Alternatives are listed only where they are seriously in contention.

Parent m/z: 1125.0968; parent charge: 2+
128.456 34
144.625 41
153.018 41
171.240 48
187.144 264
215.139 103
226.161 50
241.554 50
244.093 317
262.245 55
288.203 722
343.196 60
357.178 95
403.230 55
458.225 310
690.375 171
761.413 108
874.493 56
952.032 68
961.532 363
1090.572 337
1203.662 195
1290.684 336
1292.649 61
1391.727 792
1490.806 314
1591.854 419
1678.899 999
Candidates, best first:
1) TIQDISTVTSLESLASSIDLR (0.99)
Mods: none
Calculated mass: 2248.1798 Da
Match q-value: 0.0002
Species: Trichoplusia ni
Neutral mass: 2248.179 Da
Stretches of unproven order: T1-I2, S16-I18, L20-R21
Marked peaks: a2 187.144, b2 215.139, internal-QD 244.093, y2 288.203, b3 343.196, internal-IQD 357.178, y3 403.230, b4 458.225, y6 690.375, y7 761.413, y8 874.493, y9 961.532, y10 1090.572, y11 1203.662, y12 1290.684, y13 1391.727, y14 1490.806, y15 1591.854, y16 1678.899

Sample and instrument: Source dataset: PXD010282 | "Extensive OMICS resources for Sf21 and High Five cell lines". Species listed for the study: Spodoptera frugiperda and Trichoplusia ni. Experimental condition: strain: High Five; material: cells; extract: tryptic peptides, high pH reversed-phase prefractionated; method: MaxQuant Andromeda peak list, HCD FTMS. Proteins were digested with trypsin. Fragment peaks have been charge-reduced to 1+ wherever their charge could be determined.